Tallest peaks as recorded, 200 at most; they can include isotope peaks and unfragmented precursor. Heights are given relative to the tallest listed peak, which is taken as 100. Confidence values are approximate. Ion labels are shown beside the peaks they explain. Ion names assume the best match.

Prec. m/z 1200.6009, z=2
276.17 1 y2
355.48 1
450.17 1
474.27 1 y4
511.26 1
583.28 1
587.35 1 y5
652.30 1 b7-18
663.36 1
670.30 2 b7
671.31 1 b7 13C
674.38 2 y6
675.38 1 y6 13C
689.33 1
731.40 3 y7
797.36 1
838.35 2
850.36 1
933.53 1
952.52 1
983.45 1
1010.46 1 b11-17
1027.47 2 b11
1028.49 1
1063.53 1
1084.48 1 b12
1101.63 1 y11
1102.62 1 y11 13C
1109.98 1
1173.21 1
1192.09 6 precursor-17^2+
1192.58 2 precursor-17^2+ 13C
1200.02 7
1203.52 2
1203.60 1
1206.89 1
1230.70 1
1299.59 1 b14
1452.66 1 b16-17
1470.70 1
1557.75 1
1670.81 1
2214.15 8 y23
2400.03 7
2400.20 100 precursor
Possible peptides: {"ADPESGLGSNVGSQGLSIGSLPTTR": "90%"}
Molecular formula: C99H166N30O39
Theoretical neutral mass: 2399.1928 Da
Cleavages seen: 10 of 24
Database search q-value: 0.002
Measured neutral mass: 2399.187 Da
Peptide ends: one end was not made by the enzyme

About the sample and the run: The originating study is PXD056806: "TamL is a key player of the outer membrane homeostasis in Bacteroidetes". The material is from Flavobacterium johnsoniae. Sample conditions: medium: CYE medium. Proteolytic enzyme: trypsin. Source instrument: timsTOF Pro.